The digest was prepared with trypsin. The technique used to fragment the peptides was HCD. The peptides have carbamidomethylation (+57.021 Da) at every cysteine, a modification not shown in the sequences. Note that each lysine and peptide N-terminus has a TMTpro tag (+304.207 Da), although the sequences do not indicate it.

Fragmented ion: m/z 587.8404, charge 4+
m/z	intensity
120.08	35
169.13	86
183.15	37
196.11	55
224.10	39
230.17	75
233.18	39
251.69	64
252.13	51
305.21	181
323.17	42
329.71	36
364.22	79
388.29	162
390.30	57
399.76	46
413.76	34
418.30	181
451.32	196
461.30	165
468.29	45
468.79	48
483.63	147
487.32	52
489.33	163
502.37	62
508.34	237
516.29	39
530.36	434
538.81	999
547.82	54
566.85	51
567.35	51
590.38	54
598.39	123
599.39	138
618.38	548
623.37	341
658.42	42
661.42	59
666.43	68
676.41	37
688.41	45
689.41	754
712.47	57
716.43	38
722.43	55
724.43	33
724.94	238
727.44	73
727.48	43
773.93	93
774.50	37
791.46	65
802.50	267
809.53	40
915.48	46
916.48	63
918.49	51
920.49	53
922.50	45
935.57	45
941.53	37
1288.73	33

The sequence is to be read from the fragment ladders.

The 4+ precursor at m/z 587.8404 corresponds to a neutral mass of 2347.332 Da.

y series, C-terminal residue first, counted from water plus a proton (19.018):
y1 451.32: +432.30 = K(+304.21)
y2 508.34: +57.02 = G
y3 623.37: +115.03 = D
y4 722.43: +99.06 = V
Last y ion to MH+: 1625.91 = a gap of unknown composition

b series, N-terminal residue first, counted from a proton (1.007):
b1 418.30: +417.29 = L/I with the terminal +304.21
b2 489.33: +71.03 = A
b3 618.38: +129.05 = E
b4 689.41: +71.03 = A
b5 802.50: +113.09 = L/I

Given the precursor mass, the b ion at 802.50 and the y ion at 722.43 break bonds that are 824.42 apart: a gap of unknown composition

These singly charged ions give only part of the sequence: LAEAL(824.42 Da)VDGK. Mass does not tell L from I, so L stands for either.

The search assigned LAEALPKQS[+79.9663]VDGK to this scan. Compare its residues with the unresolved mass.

PK[+304.2071]QS[+79.9663] accounts for the 824.42 gap (calc. 824.412).
Calculated mass 2347.333 Da; observed 2347.332 Da.

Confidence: 99%
What each peak is:
m/z 305.21: intact tag
m/z 390.30: a1
m/z 418.30: b1
m/z 451.32: y1
m/z 489.33: b2
m/z 502.37: int. PK-CO
m/z 508.34: y2
m/z 516.29: y8+++
m/z 530.36: int. PK
m/z 590.38: a3
m/z 618.38: b3
m/z 623.37: y3
m/z 658.42: int. PKQ
m/z 661.42: a4
m/z 666.43: b7++
m/z 676.41: y7-H3PO4++
m/z 689.41: b4
m/z 722.43: y4
m/z 724.94: y8-H3PO4++
m/z 773.93: y8++
m/z 774.50: a5
m/z 791.46: y5-H3PO4
m/z 802.50: b5